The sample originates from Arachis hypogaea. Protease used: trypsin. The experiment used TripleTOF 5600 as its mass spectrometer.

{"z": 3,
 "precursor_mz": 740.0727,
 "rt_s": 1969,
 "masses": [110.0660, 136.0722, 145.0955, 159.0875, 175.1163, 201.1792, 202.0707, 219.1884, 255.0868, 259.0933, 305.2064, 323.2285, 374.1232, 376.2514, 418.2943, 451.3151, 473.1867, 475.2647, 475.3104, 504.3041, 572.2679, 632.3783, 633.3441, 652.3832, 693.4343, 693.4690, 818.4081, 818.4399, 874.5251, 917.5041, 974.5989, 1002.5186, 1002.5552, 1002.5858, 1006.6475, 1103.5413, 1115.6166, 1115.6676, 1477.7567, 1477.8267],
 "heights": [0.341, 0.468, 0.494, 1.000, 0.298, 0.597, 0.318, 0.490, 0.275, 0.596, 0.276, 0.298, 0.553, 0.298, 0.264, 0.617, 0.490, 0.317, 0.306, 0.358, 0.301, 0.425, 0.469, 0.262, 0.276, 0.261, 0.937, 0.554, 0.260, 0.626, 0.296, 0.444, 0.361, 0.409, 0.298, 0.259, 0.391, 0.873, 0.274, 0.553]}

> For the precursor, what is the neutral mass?
2217.196 Da, which is the difference m/z − 1.00728 multiplied by 3.

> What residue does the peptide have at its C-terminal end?
Arginine, symbol R.

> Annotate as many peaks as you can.
175.1163 y1, 475.2647 y4, 633.3441 y6, 818.4081 y8, 1103.5413 y10, 376.2514 b1, 504.3041 b2, 632.3783 b3, 1002.5552 b7, 1115.6166 b8

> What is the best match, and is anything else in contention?
[+304.2054]-AQQLEAGLWVGQSASNVR
How sure: secure, 99%
Other candidates: -

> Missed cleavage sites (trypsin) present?
None.

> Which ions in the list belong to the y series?
y1, y4, y6, y8 and y10.